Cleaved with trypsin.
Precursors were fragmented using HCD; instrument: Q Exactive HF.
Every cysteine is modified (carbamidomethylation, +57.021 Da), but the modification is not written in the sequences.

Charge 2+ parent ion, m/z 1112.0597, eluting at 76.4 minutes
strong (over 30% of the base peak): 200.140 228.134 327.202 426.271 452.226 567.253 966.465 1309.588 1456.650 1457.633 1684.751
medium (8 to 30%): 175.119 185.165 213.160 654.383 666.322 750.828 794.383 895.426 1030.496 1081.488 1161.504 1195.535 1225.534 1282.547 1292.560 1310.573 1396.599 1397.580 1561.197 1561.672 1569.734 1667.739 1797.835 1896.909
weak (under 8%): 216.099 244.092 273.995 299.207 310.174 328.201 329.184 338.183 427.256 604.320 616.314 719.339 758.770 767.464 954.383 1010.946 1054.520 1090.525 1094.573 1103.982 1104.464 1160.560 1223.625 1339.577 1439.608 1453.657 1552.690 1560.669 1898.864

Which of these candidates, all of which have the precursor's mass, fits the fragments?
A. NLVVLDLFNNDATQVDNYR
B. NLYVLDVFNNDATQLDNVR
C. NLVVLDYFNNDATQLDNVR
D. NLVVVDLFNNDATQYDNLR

A

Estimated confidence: 99%
Assignments:
y1 175.12
int LV-28 185.17
a2 200.14
int LV 213.16
b2 228.13
a3 299.21
b3-17 310.17
b3 327.20
int TQV 329.18
y2 338.18
b4 426.27
int VVLD 427.26
y3 452.23
y4 567.25
b6 654.38
y5 666.32
b7 767.46
y6 794.38
y7 895.43
y8 966.47
y9 1081.49
y10 1195.54
y11-17 1292.56
y11 1309.59
y12-17 1439.61
y12 1456.65
y13-17 1552.69
y13 1569.73
y14-17 1667.74
y14 1684.75
y15 1797.84
y16 1896.91